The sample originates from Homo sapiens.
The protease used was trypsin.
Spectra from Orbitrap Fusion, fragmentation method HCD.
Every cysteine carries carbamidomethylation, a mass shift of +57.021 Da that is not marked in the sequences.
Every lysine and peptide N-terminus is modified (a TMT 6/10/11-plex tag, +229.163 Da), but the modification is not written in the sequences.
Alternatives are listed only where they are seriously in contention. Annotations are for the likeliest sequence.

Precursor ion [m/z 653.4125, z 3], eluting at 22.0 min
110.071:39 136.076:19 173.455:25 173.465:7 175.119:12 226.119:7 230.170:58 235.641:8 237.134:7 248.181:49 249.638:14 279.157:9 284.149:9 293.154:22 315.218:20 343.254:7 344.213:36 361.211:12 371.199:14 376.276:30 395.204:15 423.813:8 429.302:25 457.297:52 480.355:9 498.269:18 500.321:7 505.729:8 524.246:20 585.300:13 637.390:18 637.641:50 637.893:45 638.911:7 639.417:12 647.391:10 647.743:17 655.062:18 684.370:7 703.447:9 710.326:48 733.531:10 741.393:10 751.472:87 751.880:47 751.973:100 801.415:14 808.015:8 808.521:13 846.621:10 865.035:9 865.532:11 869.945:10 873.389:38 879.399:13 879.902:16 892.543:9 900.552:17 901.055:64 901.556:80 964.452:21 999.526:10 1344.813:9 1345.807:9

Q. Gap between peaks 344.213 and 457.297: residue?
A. The gap is 113.084, which matches leucine or isoleucine (L/I), residue mass 113.084.

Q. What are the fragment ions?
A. 376.276 y1; 733.531 y2; 846.621 y3; 423.813 y3^2+; 480.355 y4^2+; 638.911 y7^2+; 751.472 y9^2+; 808.015 y10^2+; 344.213 b1; 457.297 b2; 999.526 b7; 429.302 a2; 647.743 prec-NH3^3+; 230.170 intact tag; 751.973 y9^2+ M+1; 808.521 y10^2+ M+1

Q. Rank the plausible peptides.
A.
* NIPQSTEILKK - 99%

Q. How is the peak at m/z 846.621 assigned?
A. m/z 846.621 is identified as y3, representing the last 3 residues (LKK), charge 1+.

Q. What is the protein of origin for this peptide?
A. Proteasome assembly chaperone 1 (PSMG1, O95456), residues 265 to 275.

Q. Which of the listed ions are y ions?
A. y1, y2, y3, y4, y7, y9 and y10.

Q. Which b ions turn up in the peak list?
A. b1, b2 and b7.